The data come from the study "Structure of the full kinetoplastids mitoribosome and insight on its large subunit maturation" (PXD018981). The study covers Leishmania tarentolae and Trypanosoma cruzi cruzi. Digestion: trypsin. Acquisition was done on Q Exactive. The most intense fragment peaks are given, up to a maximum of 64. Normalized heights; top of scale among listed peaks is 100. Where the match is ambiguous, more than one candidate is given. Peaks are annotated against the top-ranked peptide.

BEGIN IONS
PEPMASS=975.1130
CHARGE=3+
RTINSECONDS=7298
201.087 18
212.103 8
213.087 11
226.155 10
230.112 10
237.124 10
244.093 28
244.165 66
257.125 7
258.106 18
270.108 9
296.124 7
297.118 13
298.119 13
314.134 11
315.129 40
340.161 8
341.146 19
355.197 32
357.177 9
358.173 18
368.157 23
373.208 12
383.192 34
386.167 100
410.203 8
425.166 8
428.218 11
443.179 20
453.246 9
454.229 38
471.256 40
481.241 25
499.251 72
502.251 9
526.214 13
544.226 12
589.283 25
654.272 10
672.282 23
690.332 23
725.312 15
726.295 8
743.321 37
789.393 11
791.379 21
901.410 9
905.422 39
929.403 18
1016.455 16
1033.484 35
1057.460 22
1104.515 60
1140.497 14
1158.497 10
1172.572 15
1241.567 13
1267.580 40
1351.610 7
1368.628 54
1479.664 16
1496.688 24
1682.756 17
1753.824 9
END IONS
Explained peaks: 201.087 EA internal | 212.103 TQ-H2O internal | 213.087 PD internal | 226.155 y(2)-H2O | 230.112 TQ internal | 244.093 b(3) | 244.165 y(2) | 296.124 PDT-H2O internal | 297.118 b(4)-H2O | 314.134 PDT internal | 315.129 b(4) | 355.197 y(3)-H2O | 358.173 a(5) | 368.157 b(5)-H2O | 373.208 y(3) | 386.167 b(5) | 443.179 PDTE internal | 471.256 a(6) | 481.241 b(6)-H2O | 499.251 b(6) | 502.251 y(4) | 544.226 PDTET internal | 589.283 y(5) | 672.282 PDTETQ internal | 690.332 y(6) | 791.379 y(7) | 905.422 y(8) | 1016.455 y(9)-NH3 | 1033.484 y(9) | 1104.515 y(10) | 1241.567 b(13) | 1267.580 y(11) | 1351.610 y(12)-NH3 | 1368.628 y(12) | 1479.664 y(13)-NH3 | 1496.688 y(13) | 1682.756 y(14)
Putative peptide: GGEAALPDTETQAWQTYAQNTTSEEPK
Match confidence: confident, 99%
Modifications: none
Calculated mass: 2922.3155 Da
Mass error: +0.6 ppm
Share of listed intensity explained: 72%
Cleavages seen: 17 of 26
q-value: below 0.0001
Protein match: Uncharacterized protein (LtaPh_2719700, A0A640KKQ5)
Position in protein: 367-393
Species: Leishmania tarentolae